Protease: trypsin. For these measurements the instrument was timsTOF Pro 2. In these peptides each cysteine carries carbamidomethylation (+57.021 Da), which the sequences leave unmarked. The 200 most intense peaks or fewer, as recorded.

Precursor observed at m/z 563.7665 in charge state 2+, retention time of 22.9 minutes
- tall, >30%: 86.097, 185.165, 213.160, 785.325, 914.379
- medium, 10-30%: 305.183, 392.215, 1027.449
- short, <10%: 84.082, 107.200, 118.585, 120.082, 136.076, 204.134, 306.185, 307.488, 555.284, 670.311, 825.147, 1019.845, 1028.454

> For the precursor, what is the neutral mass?
1125.518 Da; that is (m/z − 1.00728) times 2.

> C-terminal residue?
Lysine, K.

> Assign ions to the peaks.
204.134 y(2) | 305.183 y(3) | 392.215 y(4) | 555.284 y(5) | 670.311 y(6) | 785.325 y(7) | 914.379 y(8) | 1027.449 y(9) | 213.160 b(2) | 185.165 a(2) | 84.082 imm. K-NH3 | 86.097 imm. L/I | 136.076 imm. Y | 306.185 y(3) M+1 | 1028.454 y(9) M+1

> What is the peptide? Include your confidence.
VLEDDYSTGK
Certainty: confident

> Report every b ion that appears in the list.
b2.

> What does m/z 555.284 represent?
The peak at m/z 555.284 is the ion y(5), which here means the last 5 residues (YSTGK), charge 1+.

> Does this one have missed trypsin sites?
No missed sites.

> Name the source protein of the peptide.
Chromosome undetermined scaffold_95, whole genome shotgun sequence (KdC3, Q3SE04), residues 23 to 32; the same sequence is also encoded elsewhere (other genes: 2).